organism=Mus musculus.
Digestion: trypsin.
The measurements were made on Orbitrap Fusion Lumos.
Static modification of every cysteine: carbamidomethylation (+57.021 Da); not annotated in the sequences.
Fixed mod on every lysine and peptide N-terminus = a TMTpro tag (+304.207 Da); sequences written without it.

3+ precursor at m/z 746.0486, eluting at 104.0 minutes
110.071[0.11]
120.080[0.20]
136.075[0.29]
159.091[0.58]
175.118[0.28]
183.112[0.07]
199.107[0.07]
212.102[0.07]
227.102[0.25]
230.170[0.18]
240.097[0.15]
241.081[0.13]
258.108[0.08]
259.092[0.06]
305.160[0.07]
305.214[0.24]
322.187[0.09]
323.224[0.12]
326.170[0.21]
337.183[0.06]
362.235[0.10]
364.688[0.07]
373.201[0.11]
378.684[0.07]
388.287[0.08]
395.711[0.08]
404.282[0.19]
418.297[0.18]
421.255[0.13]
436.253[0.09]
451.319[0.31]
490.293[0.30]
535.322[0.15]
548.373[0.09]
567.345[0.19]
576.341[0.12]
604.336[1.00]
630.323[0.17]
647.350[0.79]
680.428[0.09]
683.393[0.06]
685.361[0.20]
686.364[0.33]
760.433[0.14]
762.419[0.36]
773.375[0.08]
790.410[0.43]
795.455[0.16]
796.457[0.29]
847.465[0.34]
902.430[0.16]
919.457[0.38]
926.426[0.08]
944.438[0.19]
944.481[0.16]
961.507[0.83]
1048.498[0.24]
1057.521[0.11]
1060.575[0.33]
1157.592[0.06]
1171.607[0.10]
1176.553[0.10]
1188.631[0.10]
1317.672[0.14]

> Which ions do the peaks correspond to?
175.118: y1, 322.187: y2, 421.255: y3, 647.350: y5, 760.433: y6, 847.465: y7, 961.507: y8, 1060.575: y9, 1188.631: y10, 1317.672: y11, 362.235: b1, 490.293: b2, 604.336: b3, 790.410: b4, 919.457: b5, 1048.498: b6, 1176.553: b7, 305.160: y2-NH3, 630.323: y5-NH3, 944.481: y8-NH3, 1171.607: y10-NH3, 902.430: b5-NH3, 576.341: a3, 762.419: a4, 199.107: int. PE-CO, 227.102: int. PE, 240.097: int. EQ-H2O, 241.081: int. EE-H2O, 258.108: int. EQ, 259.092: int. EE, 326.170: int. PEV, 120.080: immonium F, 159.091: immonium W, 305.214: tag ion

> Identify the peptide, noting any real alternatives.
GQNWEEQVNSLPEVFR
Assignment confidence: 99%

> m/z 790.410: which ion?
The ion b4 accounts for m/z 790.410: the first 4 residues (GQNW), charge 1+.

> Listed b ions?
b1, b2, b3, b4, b5, b6 and b7.